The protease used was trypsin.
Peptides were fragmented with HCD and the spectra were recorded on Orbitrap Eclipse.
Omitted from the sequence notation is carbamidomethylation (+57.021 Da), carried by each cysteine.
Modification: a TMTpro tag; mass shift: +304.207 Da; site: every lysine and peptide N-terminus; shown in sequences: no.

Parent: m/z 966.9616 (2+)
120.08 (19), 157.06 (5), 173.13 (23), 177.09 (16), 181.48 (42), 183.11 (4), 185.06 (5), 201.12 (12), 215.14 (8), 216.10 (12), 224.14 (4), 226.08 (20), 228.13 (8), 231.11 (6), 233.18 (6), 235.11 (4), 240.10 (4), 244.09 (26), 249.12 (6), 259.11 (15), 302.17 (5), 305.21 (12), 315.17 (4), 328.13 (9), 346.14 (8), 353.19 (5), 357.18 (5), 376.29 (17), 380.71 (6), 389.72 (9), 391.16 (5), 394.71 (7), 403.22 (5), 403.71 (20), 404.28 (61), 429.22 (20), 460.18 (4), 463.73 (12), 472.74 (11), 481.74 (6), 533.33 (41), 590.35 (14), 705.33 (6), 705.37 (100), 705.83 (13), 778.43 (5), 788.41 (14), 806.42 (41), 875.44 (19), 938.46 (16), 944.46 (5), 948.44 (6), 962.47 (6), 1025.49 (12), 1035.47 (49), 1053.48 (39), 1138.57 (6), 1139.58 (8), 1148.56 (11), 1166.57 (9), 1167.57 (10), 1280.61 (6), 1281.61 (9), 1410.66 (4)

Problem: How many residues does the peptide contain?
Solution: 15 amino acid residues.

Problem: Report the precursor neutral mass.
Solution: The m/z less the proton mass (1.00728), all multiplied by 2, is 1931.909 Da.

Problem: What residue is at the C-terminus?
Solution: G = glycine.

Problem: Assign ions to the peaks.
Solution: 177.09 [y2 +TG]; 404.28 [b1 +V]; 533.33 [b2 +E]; 590.35 [b3 +G]; 705.37 [b4 +D]; 806.42 [b5 +T]; 1053.48 [b7 +CS]; 1166.57 [b8 +L]; 1280.61 [b9 +N]; 788.41 [b5-18]; 948.44 [b6-18]; 1035.47 [b7-18]; 1148.56 [b8-18]; 376.29 [a1]; 778.43 [a5]; 1025.49 [a7]; 1138.57 [a8]; 173.13 [int(SL-28)]; 183.11 [int(SL-18)]; 201.12 [int(SL)]; 215.14 [int(IT)]; 216.10 [int(NE-28)]; 226.08 [int(NE-18)]; 228.13 [int(LN)]; 235.11 [int(FS)]; 244.09 [int(NE)]; 302.17 [int(SIT)]; 315.17 [int(SLN)]; 357.18 [int(LNE)]; 391.16 [int(NEF)]; 120.08 [F immonium]; 305.21 [cleaved tag]; 1139.58 [a8 isotope]; 1167.57 [b8 isotope]; 1281.61 [b9 isotope]

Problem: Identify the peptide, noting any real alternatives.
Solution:
  VEGDTCSLNEFSITG (99%)

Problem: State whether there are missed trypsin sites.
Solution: There are none.